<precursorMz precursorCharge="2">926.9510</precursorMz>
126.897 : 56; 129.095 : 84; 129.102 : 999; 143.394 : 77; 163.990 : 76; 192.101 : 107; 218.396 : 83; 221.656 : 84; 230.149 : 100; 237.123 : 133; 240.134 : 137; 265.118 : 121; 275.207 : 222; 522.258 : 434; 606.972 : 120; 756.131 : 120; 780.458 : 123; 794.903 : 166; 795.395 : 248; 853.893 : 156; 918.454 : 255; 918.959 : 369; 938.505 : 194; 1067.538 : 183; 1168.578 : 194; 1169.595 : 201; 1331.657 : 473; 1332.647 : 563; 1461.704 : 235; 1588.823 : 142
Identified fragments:
y1-H2O: 129.10
a2: 237.12
b2: 265.12
y2: 275.21
b4: 522.26
y12++: 794.90
b13++: 853.89
p-NH3++: 918.45
p-NH3++ M+1: 918.96
y7: 938.51
y8: 1067.54
y9: 1168.58
y10: 1331.66
Peptide call: YTKEYTEYNEEKKK (prob. 0.99)
Mods: none; Formula: C83H125N19O29; Error: -0.9 ppm; Protein match: STAM-binding protein (STAMBP, O95630); Location: 114-127; Neutral mass: 1851.887 Da

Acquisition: Species sampled: Homo sapiens. Proteins were cut into peptides with trypsin. Fragmentation used: HCD.